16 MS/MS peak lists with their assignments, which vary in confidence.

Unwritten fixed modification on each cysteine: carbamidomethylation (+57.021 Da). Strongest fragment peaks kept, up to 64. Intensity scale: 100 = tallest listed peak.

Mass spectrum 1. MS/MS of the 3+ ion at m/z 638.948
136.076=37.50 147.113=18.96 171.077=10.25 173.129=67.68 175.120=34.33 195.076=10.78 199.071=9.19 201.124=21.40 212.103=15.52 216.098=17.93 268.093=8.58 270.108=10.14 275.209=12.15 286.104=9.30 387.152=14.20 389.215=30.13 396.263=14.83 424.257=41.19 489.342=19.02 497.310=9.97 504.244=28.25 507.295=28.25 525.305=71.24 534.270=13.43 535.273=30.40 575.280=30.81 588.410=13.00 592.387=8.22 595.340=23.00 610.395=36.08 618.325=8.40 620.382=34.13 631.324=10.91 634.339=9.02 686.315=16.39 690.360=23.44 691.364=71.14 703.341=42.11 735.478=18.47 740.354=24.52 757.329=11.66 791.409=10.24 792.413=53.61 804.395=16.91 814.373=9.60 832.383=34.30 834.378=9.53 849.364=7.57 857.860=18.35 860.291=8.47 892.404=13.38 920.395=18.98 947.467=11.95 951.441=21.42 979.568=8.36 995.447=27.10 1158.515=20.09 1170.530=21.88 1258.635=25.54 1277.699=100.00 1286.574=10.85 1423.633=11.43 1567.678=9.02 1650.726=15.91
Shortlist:
#1 SLM[+15.9949]GSHQYYEQADVDR (0.99)
Backbone bonds with an ion: 12 of 15 | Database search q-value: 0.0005
Peaks accounted for:
  173.129 a2
  703.341 y6
  136.076 Imm-Y
  175.120 y1
  832.383 y7
  575.280 y5
  389.215 y3
  504.244 y4
  995.447 y8
  201.124 b2
  1158.515 y9
  920.395 b8
  857.860 y14^2+
  686.315 y6-NH3
  1650.726 y14-CH4SO
  892.404 a8
  757.329 b7
  1423.633 y11
  1286.574 y10
  814.373 y7-H2O
  1567.678 y13

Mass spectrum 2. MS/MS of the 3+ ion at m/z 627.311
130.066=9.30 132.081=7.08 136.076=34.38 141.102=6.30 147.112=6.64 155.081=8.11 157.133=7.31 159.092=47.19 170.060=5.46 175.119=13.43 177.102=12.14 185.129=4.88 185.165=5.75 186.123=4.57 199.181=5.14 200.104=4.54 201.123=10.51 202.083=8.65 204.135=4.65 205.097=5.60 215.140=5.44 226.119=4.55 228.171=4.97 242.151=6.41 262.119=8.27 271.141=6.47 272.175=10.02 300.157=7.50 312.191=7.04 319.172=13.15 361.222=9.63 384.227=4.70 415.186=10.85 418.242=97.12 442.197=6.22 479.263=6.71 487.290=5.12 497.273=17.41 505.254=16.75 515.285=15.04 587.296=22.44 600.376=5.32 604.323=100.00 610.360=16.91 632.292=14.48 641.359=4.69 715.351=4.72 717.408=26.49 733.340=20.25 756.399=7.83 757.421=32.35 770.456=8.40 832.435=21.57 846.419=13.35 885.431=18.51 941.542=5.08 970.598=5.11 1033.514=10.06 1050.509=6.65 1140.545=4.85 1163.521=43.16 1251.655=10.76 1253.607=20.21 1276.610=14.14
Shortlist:
#1 VKVENADEYDLWGSRV (0.99)
Backbone bonds with an ion: 9 of 15 | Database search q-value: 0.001 | From protein: Ribosomal protein uS12 methylthiotransferase RimO (rimO, A0AAW6S2L1)
Peaks accounted for:
  604.323 y5
  418.242 y4
  159.092 Imm-W
  1163.521 b10
  136.076 Imm-Y
  717.408 y6
  587.296 y5-NH3
  832.435 y7
  885.431 b8
  1276.610 b11
  361.222 y3
  756.399 b7
  228.171 b2
  641.359 b6

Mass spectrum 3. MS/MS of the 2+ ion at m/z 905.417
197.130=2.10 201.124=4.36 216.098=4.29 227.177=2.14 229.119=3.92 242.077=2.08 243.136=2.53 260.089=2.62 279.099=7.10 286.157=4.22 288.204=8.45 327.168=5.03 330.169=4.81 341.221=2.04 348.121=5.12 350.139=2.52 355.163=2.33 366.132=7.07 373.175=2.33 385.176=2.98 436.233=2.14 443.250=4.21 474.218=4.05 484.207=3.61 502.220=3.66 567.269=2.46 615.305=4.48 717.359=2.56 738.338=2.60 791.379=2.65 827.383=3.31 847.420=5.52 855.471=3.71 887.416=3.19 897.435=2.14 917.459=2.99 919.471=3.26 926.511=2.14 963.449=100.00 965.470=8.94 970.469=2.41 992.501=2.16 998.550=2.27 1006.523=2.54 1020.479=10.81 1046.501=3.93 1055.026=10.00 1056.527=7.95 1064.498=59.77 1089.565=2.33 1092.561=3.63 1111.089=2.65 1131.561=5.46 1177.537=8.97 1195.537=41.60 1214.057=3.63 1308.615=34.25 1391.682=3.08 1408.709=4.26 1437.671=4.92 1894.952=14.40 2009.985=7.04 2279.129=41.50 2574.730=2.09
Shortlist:
#1 GDSLELMTPQGNMNFR (0.99)
Backbone bonds with an ion: 9 of 15 | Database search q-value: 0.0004
Peaks accounted for:
  963.449 y8
  1064.498 y9
  1195.537 y10
  1308.615 y11
  1177.537 y10-H2O
  327.168 internal-TPQ
  1437.671 y12
  330.169 internal-SLE
  615.305 b6
  201.124 internal-SL
  443.250 internal-SLEL
  474.218 a5
  1046.501 y9-H2O
  502.220 b5
  484.207 b5-H2O
  260.089 b3
  738.338 y6
  243.136 internal-LE
  567.269 y4
  355.163 b4-H2O
  373.175 b4
  436.233 y3
  242.077 b3-H2O

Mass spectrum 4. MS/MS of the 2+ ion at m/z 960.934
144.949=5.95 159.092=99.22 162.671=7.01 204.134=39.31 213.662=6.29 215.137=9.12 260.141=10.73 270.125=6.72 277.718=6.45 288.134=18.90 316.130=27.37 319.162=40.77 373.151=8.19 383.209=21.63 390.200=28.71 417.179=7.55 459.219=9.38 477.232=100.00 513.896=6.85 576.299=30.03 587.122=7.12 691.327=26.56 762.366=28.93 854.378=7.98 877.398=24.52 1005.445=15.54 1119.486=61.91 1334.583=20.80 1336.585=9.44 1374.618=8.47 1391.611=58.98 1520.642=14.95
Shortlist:
#1 ITWEGSQNQDADVSADGK (0.99)
Backbone bonds with an ion: 14 of 17 | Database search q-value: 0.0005 | From protein: Tol-Pal system protein TolB (tolB, A0ABD0BR20)
Peaks accounted for:
  477.232 y5
  159.092 Imm-W
  1119.486 y11
  1391.611 y14
  319.162 y3
  204.134 y2
  576.299 y6
  762.366 y8
  390.200 y4
  316.130 internal-WE
  691.327 y7
  877.398 y9
  383.209 b3-H2O
  1334.583 y13
  288.134 internal-TW
  1005.445 y10
  1520.642 y15
  260.141 internal-TW-CO
  459.219 y5-H2O
  215.137 b2
  373.151 internal-WEG
  417.179 internal-TWE
  270.125 internal-TW-H2O

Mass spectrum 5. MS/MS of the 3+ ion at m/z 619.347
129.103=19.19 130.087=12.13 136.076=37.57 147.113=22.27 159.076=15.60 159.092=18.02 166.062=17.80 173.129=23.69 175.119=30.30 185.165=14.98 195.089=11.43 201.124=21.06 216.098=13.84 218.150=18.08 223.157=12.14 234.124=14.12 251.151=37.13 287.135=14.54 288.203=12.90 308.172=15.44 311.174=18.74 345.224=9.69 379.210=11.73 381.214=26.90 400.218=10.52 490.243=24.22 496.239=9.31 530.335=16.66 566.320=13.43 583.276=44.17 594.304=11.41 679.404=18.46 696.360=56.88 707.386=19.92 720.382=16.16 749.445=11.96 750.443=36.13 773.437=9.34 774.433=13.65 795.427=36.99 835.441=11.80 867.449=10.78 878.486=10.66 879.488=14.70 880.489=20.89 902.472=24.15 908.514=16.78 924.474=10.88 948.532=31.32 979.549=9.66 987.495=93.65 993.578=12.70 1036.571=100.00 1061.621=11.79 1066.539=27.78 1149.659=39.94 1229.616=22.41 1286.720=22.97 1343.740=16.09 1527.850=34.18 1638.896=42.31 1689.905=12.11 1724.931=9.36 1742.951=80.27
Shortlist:
#1 ISQALGHIGALVLSDYAK (0.99)
Backbone bonds with an ion: 17 of 17 | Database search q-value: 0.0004 | From protein: Bifunctional protein HldE (hldE, A0A7H8UCX4)
Peaks accounted for:
  1036.571 y10
  1742.951 y17
  696.360 y6
  583.276 y5
  1638.896 b16
  1149.659 y11
  136.076 Imm-Y
  251.151 internal-HI
  795.427 y7
  1527.850 y15
  948.532 b10
  381.214 y3
  173.129 a2
  1286.720 y12
  147.113 y1
  201.124 b2
  707.386 b7
  129.103 y1-H2O
  311.174 b3-H2O
  218.150 y2
  908.514 y8
  1343.740 y13
  308.172 internal-LGH
  287.135 internal-SQA
  216.098 internal-SQ
  566.320 y11-H2O^2+
  223.157 internal-HI-CO
  130.087 y1-NH3
  1061.621 b11
  379.210 internal-ALGH
  195.089 internal-GH
  400.218 b4
  979.549 y9
  1724.931 y17-H2O
  496.239 y4

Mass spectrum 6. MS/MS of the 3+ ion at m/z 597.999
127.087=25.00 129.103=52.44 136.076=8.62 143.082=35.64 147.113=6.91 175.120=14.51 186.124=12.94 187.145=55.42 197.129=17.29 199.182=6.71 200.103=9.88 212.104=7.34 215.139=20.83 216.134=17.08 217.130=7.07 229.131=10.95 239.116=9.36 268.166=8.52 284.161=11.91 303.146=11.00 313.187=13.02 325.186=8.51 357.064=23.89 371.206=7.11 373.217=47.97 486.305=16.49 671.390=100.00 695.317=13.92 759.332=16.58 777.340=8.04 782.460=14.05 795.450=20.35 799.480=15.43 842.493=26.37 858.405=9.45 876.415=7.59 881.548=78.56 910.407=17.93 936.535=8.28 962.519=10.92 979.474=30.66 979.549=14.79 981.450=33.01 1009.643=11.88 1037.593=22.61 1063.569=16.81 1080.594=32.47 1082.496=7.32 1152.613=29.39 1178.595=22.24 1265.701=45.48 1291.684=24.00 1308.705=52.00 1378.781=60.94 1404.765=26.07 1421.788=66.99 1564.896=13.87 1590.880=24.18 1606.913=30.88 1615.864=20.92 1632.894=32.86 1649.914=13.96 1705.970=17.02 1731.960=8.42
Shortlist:
#1 AAETLNITPGAVSRHVR (0.60)
Peaks accounted for:
  143.082 b2
  1632.894 y15-NH3
  175.120 y1
  1649.914 y15

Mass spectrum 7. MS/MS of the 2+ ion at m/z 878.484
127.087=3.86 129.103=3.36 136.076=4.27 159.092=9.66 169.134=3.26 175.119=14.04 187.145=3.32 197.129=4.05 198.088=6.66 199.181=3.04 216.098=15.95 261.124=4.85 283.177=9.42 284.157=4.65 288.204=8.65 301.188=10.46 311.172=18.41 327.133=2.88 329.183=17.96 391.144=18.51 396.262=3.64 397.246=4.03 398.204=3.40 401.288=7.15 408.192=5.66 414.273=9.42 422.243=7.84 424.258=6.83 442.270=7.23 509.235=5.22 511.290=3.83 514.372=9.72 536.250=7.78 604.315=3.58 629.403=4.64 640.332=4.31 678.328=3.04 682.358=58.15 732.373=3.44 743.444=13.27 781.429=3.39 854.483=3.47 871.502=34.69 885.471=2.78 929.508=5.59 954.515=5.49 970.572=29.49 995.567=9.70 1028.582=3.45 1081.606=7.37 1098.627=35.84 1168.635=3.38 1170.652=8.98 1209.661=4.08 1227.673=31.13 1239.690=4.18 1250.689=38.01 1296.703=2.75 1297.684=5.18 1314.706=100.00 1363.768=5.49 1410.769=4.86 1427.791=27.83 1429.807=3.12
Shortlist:
#1 GGTLLSEQVQNDLLLR (0.99)
Backbone bonds with an ion: 13 of 15 | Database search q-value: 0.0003 | From protein: Isovaleryl-CoA dehydrogenase (HWQ14_02620, A0A7H8UAR0)
Peaks accounted for:
  1314.706 y11
  1098.627 y9
  871.502 y7
  1227.673 y10
  970.572 y8
  1427.791 y12
  311.172 b4-H2O
  329.183 b4
  216.098 b3
  175.119 y1
  743.444 y6
  301.188 a4
  514.372 y4
  414.273 a5
  288.204 y2
  1081.606 y9-NH3
  442.270 b5
  401.288 y3
  424.258 b5-H2O
  198.088 b3-H2O
  1297.684 y11-NH3
  1410.769 y12-NH3
  629.403 y5
  640.332 b7-H2O
  1209.661 y10-H2O
  511.290 b6-H2O
  854.483 y7-NH3
  885.471 b9
  1296.703 y11-H2O

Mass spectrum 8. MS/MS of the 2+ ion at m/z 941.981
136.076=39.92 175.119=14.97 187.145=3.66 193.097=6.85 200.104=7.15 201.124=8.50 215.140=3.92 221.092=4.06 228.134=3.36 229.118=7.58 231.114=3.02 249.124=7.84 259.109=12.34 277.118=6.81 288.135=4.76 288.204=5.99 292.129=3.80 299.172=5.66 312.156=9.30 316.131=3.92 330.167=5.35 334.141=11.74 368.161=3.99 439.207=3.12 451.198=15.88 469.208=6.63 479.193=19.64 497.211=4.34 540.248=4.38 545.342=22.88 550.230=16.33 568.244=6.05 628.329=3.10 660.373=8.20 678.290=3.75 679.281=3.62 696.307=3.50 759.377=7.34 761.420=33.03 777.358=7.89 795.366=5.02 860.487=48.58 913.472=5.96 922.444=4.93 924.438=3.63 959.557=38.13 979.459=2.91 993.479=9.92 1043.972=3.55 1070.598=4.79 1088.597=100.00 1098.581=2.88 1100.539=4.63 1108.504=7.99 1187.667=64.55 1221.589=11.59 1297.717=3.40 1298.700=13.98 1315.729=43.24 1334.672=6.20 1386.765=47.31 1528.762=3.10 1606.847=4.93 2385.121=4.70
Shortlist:
#1 EFGYAQVEVVTDSALVR (0.99)
Backbone bonds with an ion: 12 of 16 | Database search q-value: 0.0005
Peaks accounted for:
  1088.597 y10
  1187.667 y11
  860.487 y8
  1386.765 y13
  1315.729 y12
  136.076 Imm-Y
  959.557 y9
  761.420 y7
  545.342 y5
  479.193 b4-H2O
  550.230 b5-H2O
  175.119 y1
  1298.700 y12-NH3
  259.109 b2-H2O
  334.141 b3
  201.124 internal-VT
  660.373 y6
  777.358 b7-H2O
  249.124 a2
  229.118 internal-VE
  200.104 internal-AQ
  193.097 internal-GY-CO
  277.118 b2
  469.208 a4
  568.244 b5
  299.172 internal-AQV
  795.366 b7
  1606.847 y15
  1070.598 y10-H2O
  540.248 a5
  497.211 b4
  221.092 internal-GY
  368.161 internal-FGY
  316.131 b3-H2O
  292.129 internal-GYA
  678.290 b6-H2O
  679.281 b6-NH3
  696.307 b6
  1297.717 y12-H2O
  228.134 internal-QV
  439.207 internal-FGYA

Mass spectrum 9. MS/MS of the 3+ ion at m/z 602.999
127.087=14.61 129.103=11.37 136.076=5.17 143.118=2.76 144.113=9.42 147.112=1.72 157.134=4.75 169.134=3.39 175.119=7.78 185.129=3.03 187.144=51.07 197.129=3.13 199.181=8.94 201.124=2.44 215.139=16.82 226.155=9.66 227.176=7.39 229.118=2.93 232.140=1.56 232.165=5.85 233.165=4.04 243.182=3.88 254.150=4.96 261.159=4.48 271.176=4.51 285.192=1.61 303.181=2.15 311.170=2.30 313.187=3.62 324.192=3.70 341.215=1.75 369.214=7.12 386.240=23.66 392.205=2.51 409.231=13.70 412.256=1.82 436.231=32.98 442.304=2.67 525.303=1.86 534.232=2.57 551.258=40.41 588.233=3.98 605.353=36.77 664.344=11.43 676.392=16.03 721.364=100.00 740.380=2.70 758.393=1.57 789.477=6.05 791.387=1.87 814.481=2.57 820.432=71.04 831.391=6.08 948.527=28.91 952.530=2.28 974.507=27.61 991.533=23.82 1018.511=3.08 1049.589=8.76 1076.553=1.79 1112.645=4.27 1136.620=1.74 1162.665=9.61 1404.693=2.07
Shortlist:
#1 ILVETDSPYLAPVPHR (0.99)
Backbone bonds with an ion: 9 of 15 | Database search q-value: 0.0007
Peaks accounted for:
  605.353 y5
  676.392 y6
  409.231 y3
  199.181 a2
  1049.589 y9
  175.119 y1
  227.176 b2
  789.477 y7
  136.076 Imm-Y
  1018.511 b9
  740.380 b7-H2O
  392.205 y3-NH3
  952.530 y8
  303.181 y5^2+
  525.303 y9^2+
  1136.620 y10
  758.393 b7

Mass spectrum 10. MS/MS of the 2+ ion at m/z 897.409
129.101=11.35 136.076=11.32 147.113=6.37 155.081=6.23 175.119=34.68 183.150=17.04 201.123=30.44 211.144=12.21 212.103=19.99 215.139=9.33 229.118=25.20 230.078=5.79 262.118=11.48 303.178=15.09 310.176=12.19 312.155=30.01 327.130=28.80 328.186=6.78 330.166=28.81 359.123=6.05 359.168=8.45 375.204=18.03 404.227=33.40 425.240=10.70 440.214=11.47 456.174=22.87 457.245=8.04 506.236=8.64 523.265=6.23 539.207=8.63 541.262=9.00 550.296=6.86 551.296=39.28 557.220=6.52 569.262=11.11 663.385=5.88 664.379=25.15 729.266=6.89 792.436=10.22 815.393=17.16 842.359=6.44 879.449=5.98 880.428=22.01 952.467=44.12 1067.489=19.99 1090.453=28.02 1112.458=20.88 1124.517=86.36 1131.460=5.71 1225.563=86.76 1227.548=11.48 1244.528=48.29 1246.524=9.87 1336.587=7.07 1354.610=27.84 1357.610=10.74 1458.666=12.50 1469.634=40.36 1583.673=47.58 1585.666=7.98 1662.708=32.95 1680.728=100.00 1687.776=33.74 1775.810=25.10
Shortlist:
#1 LPNDETGDCQLFTQR (0.99)
Backbone bonds with an ion: 14 of 14 | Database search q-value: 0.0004 | From protein: D-amino acid dehydrogenase (dadA, A0A144I0I5)
Peaks accounted for:
  1680.728 y14
  1225.563 y10
  1124.517 y9
  1583.673 y13
  952.467 y7
  1469.634 y12
  551.296 y4
  175.119 y1
  404.227 y3
  1662.708 y14-H2O
  327.130 internal-PND
  1354.610 y11
  664.379 y5
  456.174 internal-PNDE
  212.103 internal-PN
  1067.489 y8
  183.150 a2
  303.178 y2
  211.144 b2
  440.214 b4
  569.262 b5
  792.436 y6
  541.262 a5
  1336.587 y11-H2O
  557.220 internal-PNDET
  842.359 b8
  359.123 internal-NDE
  230.078 internal-ND

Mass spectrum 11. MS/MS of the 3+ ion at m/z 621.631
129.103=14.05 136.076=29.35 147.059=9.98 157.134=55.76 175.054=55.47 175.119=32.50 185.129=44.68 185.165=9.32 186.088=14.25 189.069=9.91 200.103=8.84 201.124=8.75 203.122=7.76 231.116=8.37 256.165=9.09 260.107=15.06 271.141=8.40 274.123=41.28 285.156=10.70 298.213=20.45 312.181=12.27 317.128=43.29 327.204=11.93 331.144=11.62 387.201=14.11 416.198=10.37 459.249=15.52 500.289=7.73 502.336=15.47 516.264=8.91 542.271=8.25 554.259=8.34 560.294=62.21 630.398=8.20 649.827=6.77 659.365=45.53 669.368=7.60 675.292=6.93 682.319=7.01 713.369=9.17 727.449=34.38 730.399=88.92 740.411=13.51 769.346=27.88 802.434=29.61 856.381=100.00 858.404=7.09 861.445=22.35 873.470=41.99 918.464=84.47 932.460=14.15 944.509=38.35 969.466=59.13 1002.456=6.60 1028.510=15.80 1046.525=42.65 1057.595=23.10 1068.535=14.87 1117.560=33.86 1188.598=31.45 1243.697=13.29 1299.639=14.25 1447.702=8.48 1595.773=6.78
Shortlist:
#1 MGQVMQAAQGMAVTFHR (0.99)
Backbone bonds with an ion: 14 of 16 | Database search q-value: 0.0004 | From protein: PF03932 family protein CutC (cutC, A0A7H8UFG7)
Peaks accounted for:
  730.399 y6
  918.464 y8
  560.294 y4
  659.365 y5
  317.128 b3
  1046.525 y9
  1117.560 y10
  175.119 y1
  1188.598 y11
  861.445 y7
  1028.510 y9-H2O
  459.249 y3
  260.107 internal-MQ
  186.088 internal-GQ
  1299.639 y12-NH3
  312.181 y2
  331.144 internal-MQA
  285.156 internal-GQV
  416.198 b4
  189.069 b2
  713.369 y6-NH3
  516.264 y14^3+
  200.103 internal-QA
  201.124 internal-VT
  1447.702 y13
  271.141 internal-QAA
  231.116 internal-VM
  203.122 internal-VM-CO
  675.292 b6
  649.827 y12-H2O^2+
  1002.456 b10

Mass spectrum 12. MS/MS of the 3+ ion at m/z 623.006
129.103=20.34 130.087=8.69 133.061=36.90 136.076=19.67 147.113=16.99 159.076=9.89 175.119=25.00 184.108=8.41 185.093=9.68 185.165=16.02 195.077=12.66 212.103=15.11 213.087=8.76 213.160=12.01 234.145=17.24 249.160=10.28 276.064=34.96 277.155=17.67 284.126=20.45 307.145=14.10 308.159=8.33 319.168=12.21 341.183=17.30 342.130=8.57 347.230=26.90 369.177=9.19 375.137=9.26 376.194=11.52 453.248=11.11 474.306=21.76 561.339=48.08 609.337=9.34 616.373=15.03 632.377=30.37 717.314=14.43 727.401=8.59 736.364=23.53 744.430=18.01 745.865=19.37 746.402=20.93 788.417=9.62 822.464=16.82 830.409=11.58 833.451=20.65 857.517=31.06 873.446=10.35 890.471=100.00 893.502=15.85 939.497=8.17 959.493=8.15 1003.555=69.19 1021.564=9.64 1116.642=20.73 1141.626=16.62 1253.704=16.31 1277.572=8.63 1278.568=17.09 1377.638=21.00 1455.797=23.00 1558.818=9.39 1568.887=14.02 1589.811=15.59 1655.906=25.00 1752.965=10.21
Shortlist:
#1 NPSITTHLLGSNASSVIR (0.99)
Backbone bonds with an ion: 13 of 17 | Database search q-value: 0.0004
Peaks accounted for:
  890.471 y9
  1003.555 y10
  561.339 y5
  632.377 y6
  175.119 y1
  1655.906 y16
  1455.797 y14
  474.306 y4
  1116.642 y11
  833.451 y8
  1253.704 y12
  185.165 internal-VI-CO
  212.103 b2
  1568.887 y15
  195.077 b2-NH3
  213.160 internal-VI
  376.194 b7^2+
  453.248 internal-ITTH
  873.446 y9-NH3
  1752.965 y17
  159.076 internal-AS
  185.093 internal-PS
  184.108 a2

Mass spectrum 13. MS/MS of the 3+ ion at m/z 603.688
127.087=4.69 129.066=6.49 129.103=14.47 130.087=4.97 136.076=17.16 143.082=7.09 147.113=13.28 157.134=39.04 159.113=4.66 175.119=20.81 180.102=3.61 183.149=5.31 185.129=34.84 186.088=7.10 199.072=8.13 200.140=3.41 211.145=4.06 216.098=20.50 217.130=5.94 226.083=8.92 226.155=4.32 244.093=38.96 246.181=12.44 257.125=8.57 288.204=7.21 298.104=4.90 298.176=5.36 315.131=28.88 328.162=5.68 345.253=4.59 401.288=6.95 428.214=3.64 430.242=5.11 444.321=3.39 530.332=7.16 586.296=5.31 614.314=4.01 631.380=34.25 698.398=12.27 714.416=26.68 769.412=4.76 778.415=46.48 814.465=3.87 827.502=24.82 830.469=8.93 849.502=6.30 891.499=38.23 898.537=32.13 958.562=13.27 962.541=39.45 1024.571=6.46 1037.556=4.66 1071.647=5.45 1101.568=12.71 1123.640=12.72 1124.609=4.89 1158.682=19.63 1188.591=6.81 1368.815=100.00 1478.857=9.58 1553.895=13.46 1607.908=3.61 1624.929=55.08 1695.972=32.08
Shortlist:
#1 IAAGQPLSIKQEEVVVK (0.99)
Backbone bonds with an ion: 12 of 16 | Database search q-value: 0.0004
Peaks accounted for:
  1368.815 y12
  1624.929 y15
  157.134 a2
  185.129 b2
  1695.972 y16
  1158.682 y10
  129.103 y1-H2O
  1553.895 y14
  147.113 y1
  958.562 y8
  246.181 y2
  1478.857 y13-H2O
  830.469 y7
  257.125 internal-AGQ
  186.088 internal-GQ
  143.082 internal-AA
  129.066 internal-AG
  328.162 internal-AAGQ
  1071.647 y9
  298.176 internal-PLS
  183.149 internal-PL-CO
  130.087 y1-NH3
  345.253 y3
  211.145 internal-PL
  1607.908 y15-NH3
  444.321 y4

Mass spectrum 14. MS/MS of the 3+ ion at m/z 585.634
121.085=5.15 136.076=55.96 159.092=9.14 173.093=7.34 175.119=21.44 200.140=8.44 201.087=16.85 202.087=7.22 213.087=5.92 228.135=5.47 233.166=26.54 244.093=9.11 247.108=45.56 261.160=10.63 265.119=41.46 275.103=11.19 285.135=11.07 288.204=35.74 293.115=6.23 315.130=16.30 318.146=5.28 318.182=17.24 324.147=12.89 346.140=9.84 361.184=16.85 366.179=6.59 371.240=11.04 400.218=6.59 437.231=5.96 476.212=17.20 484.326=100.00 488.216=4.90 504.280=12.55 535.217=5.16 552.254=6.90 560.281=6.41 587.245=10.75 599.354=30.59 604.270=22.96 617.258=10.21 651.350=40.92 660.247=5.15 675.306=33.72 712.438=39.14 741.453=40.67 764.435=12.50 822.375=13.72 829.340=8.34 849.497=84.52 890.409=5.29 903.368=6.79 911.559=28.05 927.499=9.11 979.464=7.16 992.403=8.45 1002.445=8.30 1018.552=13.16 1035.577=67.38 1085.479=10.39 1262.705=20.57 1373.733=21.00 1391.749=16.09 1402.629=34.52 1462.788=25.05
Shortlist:
#1 EYAENIWHIDPVRL (0.99)
Backbone bonds with an ion: 9 of 13 | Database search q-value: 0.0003
Peaks accounted for:
  484.326 y4
  849.497 y7
  1035.577 y8
  136.076 Imm-Y
  265.119 a2
  712.438 y6
  288.204 y2
  599.354 y5
  1462.788 y12
  1373.733 y11-H2O
  1262.705 y10
  201.087 internal-AE
  315.130 internal-AEN
  1391.749 y11
  1018.552 y8-NH3
  324.147 internal-WH
  275.103 b2-H2O
  346.140 b3-H2O
  159.092 Imm-W
  244.093 internal-EN
  200.140 internal-NI-CO
  173.093 internal-AE-CO
  552.254 internal-WHID
  366.179 internal-HID
  293.115 b2
  437.231 internal-IWH
  213.087 internal-DP
  228.135 internal-NI

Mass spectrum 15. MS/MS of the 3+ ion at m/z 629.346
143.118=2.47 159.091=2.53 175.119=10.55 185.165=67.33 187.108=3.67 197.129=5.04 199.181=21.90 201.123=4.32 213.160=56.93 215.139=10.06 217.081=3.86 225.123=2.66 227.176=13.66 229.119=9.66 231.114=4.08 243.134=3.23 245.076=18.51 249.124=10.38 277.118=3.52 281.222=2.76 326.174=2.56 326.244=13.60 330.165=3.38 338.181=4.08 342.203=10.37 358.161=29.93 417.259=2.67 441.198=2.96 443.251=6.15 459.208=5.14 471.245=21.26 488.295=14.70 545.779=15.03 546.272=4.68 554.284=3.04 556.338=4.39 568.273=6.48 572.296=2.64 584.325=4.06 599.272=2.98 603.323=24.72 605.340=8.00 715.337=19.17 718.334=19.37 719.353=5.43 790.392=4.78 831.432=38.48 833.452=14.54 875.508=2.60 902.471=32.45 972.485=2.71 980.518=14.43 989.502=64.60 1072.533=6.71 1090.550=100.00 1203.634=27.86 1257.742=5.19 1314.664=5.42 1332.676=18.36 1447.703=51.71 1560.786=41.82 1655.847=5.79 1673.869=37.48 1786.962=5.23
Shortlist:
#1 VLLLDEITSALDDANKR (0.99)
Backbone bonds with an ion: 14 of 16 | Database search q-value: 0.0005
Peaks accounted for:
  1090.550 y10
  185.165 a2
  989.502 y9
  213.160 b2
  1447.703 y13
  1560.786 y14
  831.432 y7
  1673.869 y15
  902.471 y8
  358.161 internal-LDE
  1203.634 y11
  603.323 y5
  199.181 internal-LL-CO
  471.245 internal-LLDE
  245.076 internal-DE
  1332.676 y12
  545.779 y10^2+
  488.295 y4
  227.176 internal-LL
  326.244 b3
  175.119 y1
  342.203 internal-LLD
  215.139 internal-IT
  229.119 internal-LD
  1072.533 y10-H2O
  1655.847 y15-H2O
  1314.664 y12-H2O
  1786.962 y16
  459.208 internal-DEIT
  197.129 internal-IT-H2O
  546.272 y10^2+ M+1
  201.123 internal-LD-CO
  217.081 internal-DE-CO
  243.134 internal-EI
  417.259 y3
  225.123 internal-EI-H2O

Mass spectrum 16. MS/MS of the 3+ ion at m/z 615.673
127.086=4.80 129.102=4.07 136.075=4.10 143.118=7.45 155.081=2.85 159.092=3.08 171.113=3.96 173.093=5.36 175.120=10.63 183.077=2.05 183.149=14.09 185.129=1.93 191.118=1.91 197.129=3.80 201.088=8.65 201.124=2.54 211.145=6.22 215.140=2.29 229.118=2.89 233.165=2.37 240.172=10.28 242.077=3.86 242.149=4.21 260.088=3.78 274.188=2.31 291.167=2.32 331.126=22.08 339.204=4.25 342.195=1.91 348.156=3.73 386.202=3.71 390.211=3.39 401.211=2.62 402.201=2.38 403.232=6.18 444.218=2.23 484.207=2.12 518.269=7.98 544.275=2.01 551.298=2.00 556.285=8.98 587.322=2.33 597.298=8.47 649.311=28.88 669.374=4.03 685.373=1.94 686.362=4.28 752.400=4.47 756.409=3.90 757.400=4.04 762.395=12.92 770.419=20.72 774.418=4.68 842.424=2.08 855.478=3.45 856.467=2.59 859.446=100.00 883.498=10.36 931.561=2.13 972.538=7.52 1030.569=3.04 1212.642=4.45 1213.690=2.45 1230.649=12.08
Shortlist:
#1 GLFNTVAAVLPIMQSQR (0.99)
Backbone bonds with an ion: 9 of 16 | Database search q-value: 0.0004 | From protein: SDR family oxidoreductase (HWQ14_10470, A0A7H8UDR0)
Peaks accounted for:
  859.446 y7
  649.311 y5
  183.149 internal-LP-CO
  762.395 y6
  175.120 y1
  518.269 y4
  972.538 y8
  143.118 a2
  211.145 internal-LP
  774.418 b8
  242.149 internal-VAA
  171.113 b2
  756.409 b8-H2O
  386.202 internal-NTVA
  855.478 b9-H2O
  390.211 y3
  856.467 b9-NH3
  201.124 internal-TV
  842.424 y7-NH3
  685.373 b7-H2O

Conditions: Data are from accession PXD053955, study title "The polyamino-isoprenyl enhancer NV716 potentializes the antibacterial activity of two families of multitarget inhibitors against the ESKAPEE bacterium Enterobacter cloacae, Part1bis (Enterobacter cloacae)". The origin of the sample is Enterobacter cloacae. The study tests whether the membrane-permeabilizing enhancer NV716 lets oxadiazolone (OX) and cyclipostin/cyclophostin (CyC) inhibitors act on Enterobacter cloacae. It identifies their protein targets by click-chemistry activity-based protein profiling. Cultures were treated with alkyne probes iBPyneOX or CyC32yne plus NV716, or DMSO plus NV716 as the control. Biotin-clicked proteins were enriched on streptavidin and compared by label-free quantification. Proteins were cut into peptides with trypsin. For these measurements the instrument was Q Exactive Plus. These are deconvoluted peaks, so an ion of higher charge, the precursor included, can appear at its 1+ m/z.